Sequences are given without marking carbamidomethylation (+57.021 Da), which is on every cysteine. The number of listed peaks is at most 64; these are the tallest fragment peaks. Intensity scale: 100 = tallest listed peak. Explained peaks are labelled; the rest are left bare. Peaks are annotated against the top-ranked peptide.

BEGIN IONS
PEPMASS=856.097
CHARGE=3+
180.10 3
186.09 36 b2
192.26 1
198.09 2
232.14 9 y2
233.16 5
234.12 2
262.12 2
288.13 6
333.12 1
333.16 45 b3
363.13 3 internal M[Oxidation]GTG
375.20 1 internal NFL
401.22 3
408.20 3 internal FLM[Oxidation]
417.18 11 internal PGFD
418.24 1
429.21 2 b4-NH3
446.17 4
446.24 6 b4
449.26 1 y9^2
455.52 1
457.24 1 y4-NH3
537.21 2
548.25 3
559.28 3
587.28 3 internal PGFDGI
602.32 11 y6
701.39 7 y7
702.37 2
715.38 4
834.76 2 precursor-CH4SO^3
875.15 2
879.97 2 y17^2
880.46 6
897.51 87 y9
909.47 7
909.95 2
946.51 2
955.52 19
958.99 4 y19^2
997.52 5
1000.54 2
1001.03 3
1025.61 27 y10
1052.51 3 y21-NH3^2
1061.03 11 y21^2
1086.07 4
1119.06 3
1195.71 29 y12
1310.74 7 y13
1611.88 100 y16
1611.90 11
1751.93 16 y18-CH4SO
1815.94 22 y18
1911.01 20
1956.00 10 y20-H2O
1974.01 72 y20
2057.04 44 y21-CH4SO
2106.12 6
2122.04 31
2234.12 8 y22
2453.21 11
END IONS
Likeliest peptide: ANFLM[Oxidation]GTGM[Oxidation]PGFDGIKPVVGAIEGR [almost certain]
Molecular formula: C113H180N30O34S2; Share of listed intensity explained: 76%; Bond coverage: 15 of 24; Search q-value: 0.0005; Order not fixed by the main ion series: A1-N2, P10-F12, G14-I15, P17-V18, G20-E23, G24-R25

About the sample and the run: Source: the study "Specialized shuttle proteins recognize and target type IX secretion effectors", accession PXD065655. Sample origin: Flavobacterium johnsoniae. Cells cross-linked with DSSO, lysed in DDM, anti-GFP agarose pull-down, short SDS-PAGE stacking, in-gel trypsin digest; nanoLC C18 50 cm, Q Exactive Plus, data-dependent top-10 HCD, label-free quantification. Sample conditions: strain: CJ1827 (streptomycin-resistant derivative of ATCC 17061); material: cell lysate; medium: Casitone Yeast Extract (CYE); extract: anti-GFP co-immunoprecipitation after DSSO cross-linking. The proteins underwent trypsin digestion. Instrument = Q Exactive Plus. The peak lists were processed by MaxQuant, which moves fragments of known charge to their 1+ m/z.